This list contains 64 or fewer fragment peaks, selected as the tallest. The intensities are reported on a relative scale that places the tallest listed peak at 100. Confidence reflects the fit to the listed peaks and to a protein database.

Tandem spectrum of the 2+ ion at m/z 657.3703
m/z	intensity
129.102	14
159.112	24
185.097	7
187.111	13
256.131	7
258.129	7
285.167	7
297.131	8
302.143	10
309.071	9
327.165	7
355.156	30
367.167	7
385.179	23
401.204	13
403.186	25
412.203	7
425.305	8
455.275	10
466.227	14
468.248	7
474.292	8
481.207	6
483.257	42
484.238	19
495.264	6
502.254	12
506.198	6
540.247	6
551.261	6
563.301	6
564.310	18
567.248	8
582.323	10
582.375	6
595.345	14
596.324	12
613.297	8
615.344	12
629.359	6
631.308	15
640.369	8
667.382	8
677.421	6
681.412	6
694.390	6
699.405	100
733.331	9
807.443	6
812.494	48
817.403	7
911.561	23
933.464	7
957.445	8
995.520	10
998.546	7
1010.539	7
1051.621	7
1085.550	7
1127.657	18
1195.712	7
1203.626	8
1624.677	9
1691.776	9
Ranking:
1) SVDTVIPAGEKVV (0.90)
PTMs: none | Molecular formula: C58H100N14O20 | Calculated monoisotopic mass: 1312.7238 Da | Error: +1.7 ppm | Explained intensity: 48%
Ions assigned:
699.405	y7
812.494	y8
483.257	PAGEK internal
403.186	b4
159.112	a2
911.561	y9
385.179	b4-18
484.238	b5-18
564.310	y11(2+)
1127.657	y11
187.111	b2
615.344	b6
502.254	b5
474.292	y4
694.390	b7-18

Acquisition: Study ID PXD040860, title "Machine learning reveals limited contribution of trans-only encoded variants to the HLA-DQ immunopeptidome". This one is from Homo sapiens. The sample: run type: fraction series; strain: IHW09052; material: HLA-homozygous B lymphoblastoid cells; medium: RPMI with 15% fetal bovine serum and sodium pyruvate; extract: HLA-DQ-bound peptides (SPVL3 antibody affinity eluate); fraction: RP-HPLC fraction 20. Note that the peptides were measured with no protease digestion. Tandem mass spectra were obtained on TripleTOF 5600.